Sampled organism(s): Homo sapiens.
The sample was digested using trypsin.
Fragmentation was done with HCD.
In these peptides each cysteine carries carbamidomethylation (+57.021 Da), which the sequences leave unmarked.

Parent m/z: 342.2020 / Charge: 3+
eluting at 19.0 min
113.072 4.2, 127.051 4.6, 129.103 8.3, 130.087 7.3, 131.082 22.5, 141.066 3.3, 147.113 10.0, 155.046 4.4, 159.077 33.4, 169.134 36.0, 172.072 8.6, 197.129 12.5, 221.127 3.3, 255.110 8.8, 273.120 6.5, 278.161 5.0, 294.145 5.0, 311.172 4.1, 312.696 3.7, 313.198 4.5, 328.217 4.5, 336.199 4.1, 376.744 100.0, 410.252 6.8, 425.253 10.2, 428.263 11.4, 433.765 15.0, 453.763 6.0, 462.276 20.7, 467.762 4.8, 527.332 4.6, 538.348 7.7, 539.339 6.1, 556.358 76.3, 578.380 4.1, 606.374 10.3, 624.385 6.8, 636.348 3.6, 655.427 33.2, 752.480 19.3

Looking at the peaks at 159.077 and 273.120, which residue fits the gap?
A difference of 114.043 is observed; it matches asparagine (N), residue mass 114.043.

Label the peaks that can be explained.
129.103 = y1-18 | 130.087 = y1-17 | 131.082 = a2 | 141.066 = b2-18 | 147.113 = y1 | 159.077 = b2 | 169.134 = internal PV-28 | 172.072 = internal GN | 197.129 = internal PV | 255.110 = b3-18 | 273.120 = b3 | 311.172 = internal NPV | 313.198 = internal VGR | 328.217 = y6^2+ | 336.199 = precursor-18^3+ | 376.744 = y7^2+ | 410.252 = internal PVGR | 425.253 = y8-17^2+ | 433.765 = y8^2+ | 453.763 = y9-17^2+ | 462.276 = y9^2+ | 556.358 = y5 | 606.374 = internal PVGRPV | 655.427 = y6 | 752.480 = y7

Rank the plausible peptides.
TGNPVGRPVK (prob. 0.99)

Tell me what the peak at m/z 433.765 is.
m/z: 433.765 | Ion: y8^2+ | Description: the last 8 residues (NPVGRPVK), charge 2+